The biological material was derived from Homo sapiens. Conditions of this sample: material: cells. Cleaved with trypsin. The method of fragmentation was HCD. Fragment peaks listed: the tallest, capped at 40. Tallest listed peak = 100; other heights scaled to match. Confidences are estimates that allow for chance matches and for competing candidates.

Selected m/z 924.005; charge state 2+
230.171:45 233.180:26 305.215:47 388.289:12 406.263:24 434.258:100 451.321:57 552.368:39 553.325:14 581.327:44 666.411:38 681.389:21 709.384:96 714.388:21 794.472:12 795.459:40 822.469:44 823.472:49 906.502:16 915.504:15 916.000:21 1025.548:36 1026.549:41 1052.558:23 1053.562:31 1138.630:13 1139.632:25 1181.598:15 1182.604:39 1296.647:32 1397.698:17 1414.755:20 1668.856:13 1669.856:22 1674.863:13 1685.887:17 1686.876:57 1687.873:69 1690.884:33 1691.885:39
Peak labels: 451.32 = y1+ +K[TMTpro], 552.37 = y2+ +T, 666.41 = y3+ +N, 795.46 = y4+ +E, 1025.55 = y6+ +TE, 1138.63 = y7+ +L, 434.26 = b1+ +[TMTpro]-E, 581.33 = b2+ +F, 709.38 = b3+ +Q, 822.47 = b4+ +L, 1052.56 = b6+ +TE, 1181.60 = b7+ +E, 406.26 = a1+, 681.39 = a3+, 794.47 = a4+, 305.22 = tag ion, 1026.55 = y6+ M+1
Top candidate: [TMTpro]-EFQLTEENTK[TMTpro]
Estimated confidence: confident, 99%
Mods: a TMTpro tag on the N-terminus and a TMTpro tag on K10
Theoretical neutral mass: 1845.9969 Da
Explained intensity: 52%
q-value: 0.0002
Protein's organism: Homo sapiens
Order taken from the database: T5-E6